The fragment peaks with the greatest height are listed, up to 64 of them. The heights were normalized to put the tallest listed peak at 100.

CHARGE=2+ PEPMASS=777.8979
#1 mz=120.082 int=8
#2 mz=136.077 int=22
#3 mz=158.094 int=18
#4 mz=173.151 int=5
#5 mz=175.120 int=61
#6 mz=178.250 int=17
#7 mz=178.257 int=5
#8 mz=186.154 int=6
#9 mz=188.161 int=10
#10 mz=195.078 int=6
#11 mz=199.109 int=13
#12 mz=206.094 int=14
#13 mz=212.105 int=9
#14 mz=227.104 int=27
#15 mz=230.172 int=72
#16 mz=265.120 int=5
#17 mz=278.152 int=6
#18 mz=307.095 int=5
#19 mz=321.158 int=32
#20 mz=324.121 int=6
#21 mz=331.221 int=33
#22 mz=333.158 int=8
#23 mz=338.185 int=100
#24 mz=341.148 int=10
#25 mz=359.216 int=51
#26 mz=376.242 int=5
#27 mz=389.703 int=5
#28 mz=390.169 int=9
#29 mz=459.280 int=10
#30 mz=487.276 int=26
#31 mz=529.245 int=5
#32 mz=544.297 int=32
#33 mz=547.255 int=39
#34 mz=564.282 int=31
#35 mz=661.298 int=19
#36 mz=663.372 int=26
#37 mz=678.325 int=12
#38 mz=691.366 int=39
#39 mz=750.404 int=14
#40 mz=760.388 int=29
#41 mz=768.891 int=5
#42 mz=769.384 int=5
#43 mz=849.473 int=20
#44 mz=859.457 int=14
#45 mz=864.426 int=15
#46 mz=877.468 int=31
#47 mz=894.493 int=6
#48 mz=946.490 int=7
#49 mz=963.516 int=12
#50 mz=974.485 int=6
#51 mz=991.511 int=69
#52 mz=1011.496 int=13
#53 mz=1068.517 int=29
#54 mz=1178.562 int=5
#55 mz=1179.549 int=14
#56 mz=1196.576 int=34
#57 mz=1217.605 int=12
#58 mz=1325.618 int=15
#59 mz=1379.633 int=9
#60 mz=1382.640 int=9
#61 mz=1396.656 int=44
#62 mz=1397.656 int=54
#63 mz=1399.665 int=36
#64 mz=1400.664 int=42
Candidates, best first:
* [TMT6plex]-EQGFSVNPEYR (prob. 99%)
Mods: a TMT 6/10/11-plex tag on the N-terminus; Molecular formula: C66[13C]4H104N17[15N]O22; Calculated monoisotopic mass: 1553.7677 Da; Matched intensity: 75%; Backbone bonds with an ion: 8 of 10; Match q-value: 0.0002; Protein match: DNA ligase (ligA, B8FP44); Order not shown by the fragments: S5-V6, P8-E9
Fragment matches: y1 175.12 | y2 338.19 | y4 564.28 | y5 678.33 | y7 864.43 | y8 1011.50 | y9 1068.52 | y10 1196.58 | b1 359.22 | b2 487.28 | b3 544.30 | b4 691.37 | b6 877.47 | b7 991.51 | b9 1217.61 | y1-NH3 158.09 | y2-NH3 321.16 | y4-NH3 547.26 | y5-NH3 661.30 | y10-H2O 1178.56 | y10-NH3 1179.55 | b5-H2O 760.39 | b6-H2O 859.46 | b7-NH3 974.49 | a1 331.22 | a2 459.28 | a4 663.37 | a6 849.47 | a7 963.52 | prec-H2O 2+ 768.89 | prec-NH3 2+ 769.38 | int. PE-CO 199.11 | int. NP 212.11 | int. PE 227.10 | int. QGF 333.16 | int. NPE 341.15 | int. PEY 390.17 | immonium F 120.08 | immonium Y 136.08 | tag ion 230.17

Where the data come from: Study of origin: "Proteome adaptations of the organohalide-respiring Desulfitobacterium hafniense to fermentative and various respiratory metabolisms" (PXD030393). Sample species: Desulfitobacterium hafniense DCB-2. Experimental condition: strain: DCB-2; material: cells; extract: OFF-Gel peptide fraction; fraction: 02. Protease: trypsin. Precursors were fragmented using HCD; instrument: Orbitrap Fusion Lumos.